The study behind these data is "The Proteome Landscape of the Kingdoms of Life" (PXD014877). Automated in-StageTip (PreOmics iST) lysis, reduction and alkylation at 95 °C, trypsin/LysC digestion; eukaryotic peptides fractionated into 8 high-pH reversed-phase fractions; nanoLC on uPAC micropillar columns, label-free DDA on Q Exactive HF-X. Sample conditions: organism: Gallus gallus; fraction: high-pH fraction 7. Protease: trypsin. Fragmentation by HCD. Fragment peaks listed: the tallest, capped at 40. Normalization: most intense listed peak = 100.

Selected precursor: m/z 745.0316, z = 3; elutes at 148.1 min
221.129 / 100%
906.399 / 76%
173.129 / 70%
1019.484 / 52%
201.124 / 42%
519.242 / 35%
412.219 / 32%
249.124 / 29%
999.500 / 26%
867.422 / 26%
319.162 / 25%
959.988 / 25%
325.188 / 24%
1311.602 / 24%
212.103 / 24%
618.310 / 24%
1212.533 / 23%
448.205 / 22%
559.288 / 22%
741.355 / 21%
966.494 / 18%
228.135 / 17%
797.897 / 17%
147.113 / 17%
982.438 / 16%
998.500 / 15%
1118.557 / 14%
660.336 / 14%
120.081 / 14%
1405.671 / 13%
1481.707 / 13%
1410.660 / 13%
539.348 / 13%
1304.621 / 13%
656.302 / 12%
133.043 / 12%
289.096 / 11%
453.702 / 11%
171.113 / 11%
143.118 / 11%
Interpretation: TFPTVNPATGEVIC[+57.0215]QVAEGDK, 99%
Modified residues: carbamidomethylation on C14
Theoretical neutral mass: 2232.0732 Da
Cleavages seen: 12 of 20
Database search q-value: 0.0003
Source protein: aldehyde dehydrogenase (NAD(+)) (ALDH2, A0A8V1ABW8)
Residues: 121-141
Neutral mass: 2232.073 Da
Order not fixed by the main ion series: T1-F2, P3-N6, P7-A8, G10-E11, C14-Q15, G19-D20
What each peak is:
221.129 / 100% "a2"
906.399 / 76% "y8"
173.129 / 70% "unassigned"
1019.484 / 52% "y9"
201.124 / 42% "unassigned"
519.242 / 35% "y5"
412.219 / 32% "unassigned"
249.124 / 29% "b2"
999.500 / 26% "unassigned"
867.422 / 26% "unassigned"
319.162 / 25% "y3"
959.988 / 25% "unassigned"
325.188 / 24% "unassigned"
1311.602 / 24% "unassigned"
212.103 / 24% "NP internal"
618.310 / 24% "y6"
1212.533 / 23% "unassigned"
448.205 / 22% "y4"
559.288 / 22% "unassigned"
741.355 / 21% "unassigned"
966.494 / 18% "unassigned"
228.135 / 17% "QV internal"
797.897 / 17% "unassigned"
147.113 / 17% "y1"
982.438 / 16% "unassigned"
998.500 / 15% "unassigned"
1118.557 / 14% "y10"
660.336 / 14% "b6"
120.081 / 14% "imm F"
1405.671 / 13% "y13"
1481.707 / 13% "unassigned"
1410.660 / 13% "unassigned"
539.348 / 13% "unassigned"
1304.621 / 13% "y12"
656.302 / 12% "unassigned"
133.043 / 12% "imm C(cam)"
289.096 / 11% "C[+57.0215]Q internal"
453.702 / 11% "y8^2+"
171.113 / 11% "VA internal"
143.118 / 11% "VA-28 internal"
Further peaks fit a co-eluting peptide: SLNPNLLAVVTESTDTHHER [z=3] - b2 201.12, b4 412.22, y8 982.44, y10 1212.53, y11 1311.60, y12 1410.66, y13 1481.71